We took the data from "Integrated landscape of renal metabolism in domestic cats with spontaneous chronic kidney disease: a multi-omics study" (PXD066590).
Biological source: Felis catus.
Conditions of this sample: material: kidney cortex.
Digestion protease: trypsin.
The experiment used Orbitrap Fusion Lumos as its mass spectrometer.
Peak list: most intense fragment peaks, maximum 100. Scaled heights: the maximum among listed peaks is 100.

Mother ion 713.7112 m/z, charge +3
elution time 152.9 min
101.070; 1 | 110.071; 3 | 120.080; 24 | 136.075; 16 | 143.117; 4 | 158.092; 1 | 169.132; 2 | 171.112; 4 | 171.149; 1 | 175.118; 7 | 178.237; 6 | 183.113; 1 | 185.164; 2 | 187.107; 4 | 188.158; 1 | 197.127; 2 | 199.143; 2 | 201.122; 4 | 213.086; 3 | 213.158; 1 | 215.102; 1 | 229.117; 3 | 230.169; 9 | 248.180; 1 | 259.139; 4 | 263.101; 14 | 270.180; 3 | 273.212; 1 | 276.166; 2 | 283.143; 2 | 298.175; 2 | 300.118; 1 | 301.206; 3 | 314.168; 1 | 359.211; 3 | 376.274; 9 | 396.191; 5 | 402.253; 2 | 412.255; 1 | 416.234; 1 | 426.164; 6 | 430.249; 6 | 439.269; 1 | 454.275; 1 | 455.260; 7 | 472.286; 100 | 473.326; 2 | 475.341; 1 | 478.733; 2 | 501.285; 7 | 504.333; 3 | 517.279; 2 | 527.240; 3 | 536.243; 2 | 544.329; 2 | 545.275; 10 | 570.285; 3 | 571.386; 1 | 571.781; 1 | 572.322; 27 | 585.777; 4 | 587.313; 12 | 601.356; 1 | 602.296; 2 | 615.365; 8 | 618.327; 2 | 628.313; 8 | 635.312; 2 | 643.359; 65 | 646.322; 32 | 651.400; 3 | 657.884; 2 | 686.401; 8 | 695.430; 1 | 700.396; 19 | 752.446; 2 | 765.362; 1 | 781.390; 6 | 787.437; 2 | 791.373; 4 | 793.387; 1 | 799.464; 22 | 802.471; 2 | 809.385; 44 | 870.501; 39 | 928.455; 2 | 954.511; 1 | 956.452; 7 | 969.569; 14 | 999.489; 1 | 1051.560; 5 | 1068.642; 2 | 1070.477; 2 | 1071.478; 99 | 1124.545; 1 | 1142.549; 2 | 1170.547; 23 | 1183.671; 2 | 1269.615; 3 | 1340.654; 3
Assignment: (+229.16)-EGETYFDVVAVIDPVTR (confidence 0.99)
Modifications: a TMT 6/10/11-plex tag on the N-terminus | Molecular formula: C94[13C]4H152N21[15N]O31 | Error: +0.9 ppm | Share of listed intensity explained: 74% | From protein: UDP-glucose glycoprotein glucosyltransferase 1 (UGGT1, A0ABI7YAP5) | Taxon: Felis catus | Measured neutral mass: 2138.112 Da | Order taken from the database: P14-V15
Peak assignments: 120.080 [imm. F], 136.075 [imm. Y], 143.117 [VA-CO internal], 158.092 [y1-NH3], 169.132 [PV-CO internal], 171.112 [VA internal], 171.149 [VV-CO internal], 175.118 [y1], 183.113 [VT-H2O internal], 185.164 [VI-CO internal], 187.107 [DV-CO internal], 197.127 [PV internal], 199.143 [VV internal], 201.122 [VT internal], 213.086 [DP internal], 213.158 [VI internal], 215.102 [DV internal], 229.117 [ID internal], 230.169 [cleaved tag], 259.139 [y2-NH3], 263.101 [FD internal], 270.180 [VVA internal], 276.166 [y2], 298.175 [PVT internal], 314.168 [DVV internal], 359.211 [b1], 416.234 [b2], 426.164 [YFD internal], 454.275 [y4-H2O], 455.260 [y4-NH3], 472.286 [y4], 517.279 [a3], 545.275 [b3], 570.285 [y5-NH3], 587.313 [y5], 618.327 [a4], 628.313 [b4-H2O], 646.322 [b4], 700.396 [y6], 781.390 [a5], 791.373 [b5-H2O], 799.464 [y7], 809.385 [b5], 870.501 [y8], 928.455 [a6], 956.452 [b6], 969.569 [y9], 1068.642 [y10], 1071.478 [b7], 1142.549 [a8], 1170.547 [b8], 1183.671 [y11], 1269.615 [b9], 1340.654 [b10]